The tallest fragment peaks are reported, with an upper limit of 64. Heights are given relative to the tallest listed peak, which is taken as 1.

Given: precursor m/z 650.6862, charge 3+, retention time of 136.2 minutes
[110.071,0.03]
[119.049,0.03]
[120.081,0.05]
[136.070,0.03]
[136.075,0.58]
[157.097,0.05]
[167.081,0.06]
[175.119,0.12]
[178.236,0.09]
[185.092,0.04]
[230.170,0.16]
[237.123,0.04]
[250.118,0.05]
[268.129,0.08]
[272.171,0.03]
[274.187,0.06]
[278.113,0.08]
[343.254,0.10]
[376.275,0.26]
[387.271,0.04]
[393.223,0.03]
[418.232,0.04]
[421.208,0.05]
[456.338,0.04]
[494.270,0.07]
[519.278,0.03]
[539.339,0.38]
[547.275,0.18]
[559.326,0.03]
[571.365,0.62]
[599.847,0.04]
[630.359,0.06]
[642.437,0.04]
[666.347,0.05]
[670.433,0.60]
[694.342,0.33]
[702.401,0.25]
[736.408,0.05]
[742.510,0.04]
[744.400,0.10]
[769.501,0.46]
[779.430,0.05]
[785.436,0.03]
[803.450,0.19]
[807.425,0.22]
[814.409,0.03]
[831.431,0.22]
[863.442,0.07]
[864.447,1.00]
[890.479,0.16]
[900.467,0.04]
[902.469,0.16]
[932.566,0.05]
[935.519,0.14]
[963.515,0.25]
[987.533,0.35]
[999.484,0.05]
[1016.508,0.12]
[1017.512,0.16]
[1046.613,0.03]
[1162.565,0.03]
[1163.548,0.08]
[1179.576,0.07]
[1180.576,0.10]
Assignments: 120.08 = imm. F; 136.08 = imm. Y; 157.10 = internal GV; 167.08 = internal PS-H2O; 185.09 = internal PS; 230.17 = intact tag; 376.28 = y1; 393.22 = y4-H2O^2; 418.23 = b2; 494.27 = y6^2; 519.28 = a3; 539.34 = y2; 547.28 = b3; 666.35 = a4; 694.34 = b4; 702.40 = y3; 779.43 = a5; 785.44 = y4-H2O; 803.45 = y4; 807.43 = b5; 864.45 = b6; 890.48 = y5; 935.52 = a7; 963.52 = b7; 987.53 = y6
Candidate peptides:
1. [TMT6plex]-GMEFLGVPSTYYK[TMT6plex] (99%)
Formula: C86[13C]8H142N16[15N]2O24S; Theoretical neutral mass: 1949.0374 Da; Mass error: -0.3 ppm; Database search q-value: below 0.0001; Protein match: 4-hydroxyphenylpyruvate dioxygenase (HPD, A0ABI7Z1G3); Organism: Felis catus; Observed mass: 1949.037 Da

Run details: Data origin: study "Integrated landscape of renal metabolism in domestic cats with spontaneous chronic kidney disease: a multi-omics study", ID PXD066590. Material from Felis catus was analysed. Sample conditions: material: kidney medulla. Proteolysis was carried out with trypsin. Spectra were acquired on Orbitrap Fusion Lumos.